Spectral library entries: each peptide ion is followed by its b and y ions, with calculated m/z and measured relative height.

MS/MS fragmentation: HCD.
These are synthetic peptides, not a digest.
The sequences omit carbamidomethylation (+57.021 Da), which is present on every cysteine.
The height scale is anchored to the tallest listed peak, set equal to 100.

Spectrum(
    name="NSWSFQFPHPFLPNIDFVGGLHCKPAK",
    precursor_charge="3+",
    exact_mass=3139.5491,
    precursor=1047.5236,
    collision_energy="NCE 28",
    peak_list=[(967.514,100,"y9"),(388.162,85,"b3"),(315.203,84,"y3"),(147.113,65,"y1"),(1213.651,59,"y11"),(740.387,57,"y6"),(1066.583,57,"y10"),(202.082,54,"b2"),(603.328,51,"y5"),(1328.678,48,"y12"),(1005.535,45,"y18(2+)"),(475.194,43,"b4"),(826.932,39,"y15(2+)"),(443.298,31,"y4"),(721.385,27,"y13(2+)"),(533.795,26,"y10(2+)"),(910.493,23,"y8"),(1269.621,23,"b22(2+)"),(1122.591,22,"y20(2+)")]
)

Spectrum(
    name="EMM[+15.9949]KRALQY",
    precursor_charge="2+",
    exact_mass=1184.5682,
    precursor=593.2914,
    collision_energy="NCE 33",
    peak_list=[(778.457,100,"y6"),(650.362,78,"y5"),(182.081,72,"y1"),(502.754,69,"b8(2+)"),(876.443,57,"b7"),(261.090,39,"b2"),(310.140,39,"y2"),(463.250,38,"y7(2+)"),(528.770,37,"y8(2+)"),(763.359,18,"b6"),(1004.502,17,"b8"),(692.322,13,"b5"),(423.224,11,"y3"),(408.126,9,"b3"),(389.732,4,"y6(2+)")]
)

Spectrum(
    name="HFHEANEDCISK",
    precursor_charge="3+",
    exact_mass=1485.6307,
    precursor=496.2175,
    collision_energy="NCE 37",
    peak_list=[(276.122,100,"b4(2+)"),(234.145,84,"y2"),(285.135,76,"b2"),(422.194,66,"b3"),(490.696,44,"b8(2+)"),(211.600,42,"b3(2+)"),(311.640,41,"b5(2+)"),(622.273,40,"b5"),(622.286,40,"y5"),(147.113,33,"y1"),(507.260,32,"y4"),(368.662,30,"b6(2+)"),(551.236,28,"b4"),(865.359,23,"b7"),(865.372,23,"y7"),(433.183,18,"b7(2+)"),(433.190,18,"y7(2+)"),(347.229,15,"y3"),(751.329,15,"y6"),(980.386,15,"b8"),(736.316,11,"b6"),(936.409,6,"y8"),(570.712,4,"b9(2+)"),(1140.416,3,"b9"),(1065.452,3,"y9"),(601.759,2,"y10(2+)")]
)

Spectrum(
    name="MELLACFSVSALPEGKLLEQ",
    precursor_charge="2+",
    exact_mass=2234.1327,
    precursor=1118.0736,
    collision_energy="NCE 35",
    peak_list=[(261.090,100,"b2"),(374.174,57,"b3"),(913.499,34,"y8"),(687.404,12,"y6"),(147.076,9,"y1"),(558.296,7,"b5"),(487.258,6,"b4"),(1026.583,5,"y9"),(630.382,4,"y5"),(816.446,4,"y7"),(276.119,3,"y2"),(718.326,3,"b6"),(1184.652,2,"y11"),(389.203,2,"y3"),(1322.648,2,"b12"),(1370.753,2,"y13"),(642.364,2,"y12(2+)"),(1283.721,2,"y12"),(1097.620,1,"y10")]
)